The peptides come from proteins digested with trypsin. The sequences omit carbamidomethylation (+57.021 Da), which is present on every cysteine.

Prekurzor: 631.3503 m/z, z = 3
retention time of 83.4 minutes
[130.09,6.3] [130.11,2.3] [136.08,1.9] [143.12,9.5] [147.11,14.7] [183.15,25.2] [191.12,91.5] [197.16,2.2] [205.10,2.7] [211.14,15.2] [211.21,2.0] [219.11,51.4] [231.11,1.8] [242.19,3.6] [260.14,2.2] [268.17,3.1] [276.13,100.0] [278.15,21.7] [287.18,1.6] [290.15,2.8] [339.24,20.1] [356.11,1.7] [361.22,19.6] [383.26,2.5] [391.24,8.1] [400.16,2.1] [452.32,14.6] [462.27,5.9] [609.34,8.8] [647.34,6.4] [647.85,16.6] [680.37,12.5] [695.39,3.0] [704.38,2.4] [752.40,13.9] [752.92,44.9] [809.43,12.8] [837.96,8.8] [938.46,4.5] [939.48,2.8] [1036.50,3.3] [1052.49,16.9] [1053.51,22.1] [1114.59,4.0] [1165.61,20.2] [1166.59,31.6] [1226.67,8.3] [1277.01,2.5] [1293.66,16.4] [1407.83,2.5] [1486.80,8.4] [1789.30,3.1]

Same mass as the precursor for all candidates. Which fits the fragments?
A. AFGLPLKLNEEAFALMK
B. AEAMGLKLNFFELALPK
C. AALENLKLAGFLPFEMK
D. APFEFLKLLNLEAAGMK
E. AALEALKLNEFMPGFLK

A

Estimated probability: 99%
What each peak is: y1-NH3 (130.09); y1 (147.11); LP-CO internal (183.15); a2 (191.12); FG internal (205.10); LP internal (211.14); b2 (219.11); LK internal (242.19); y2-H2O (260.14); GLP internal (268.17); b3 (276.13); y2 (278.15); AFA internal (290.15); PLK internal (339.24); y3 (391.24); LPLK internal (452.32); y4 (462.27); y5 (609.34); y11^2 (647.34); y6 (680.37); y13^2 (752.40); y7 (809.43); y8 (938.46); y9 (1052.49); y10 (1165.61); y13-NH3 (1486.80)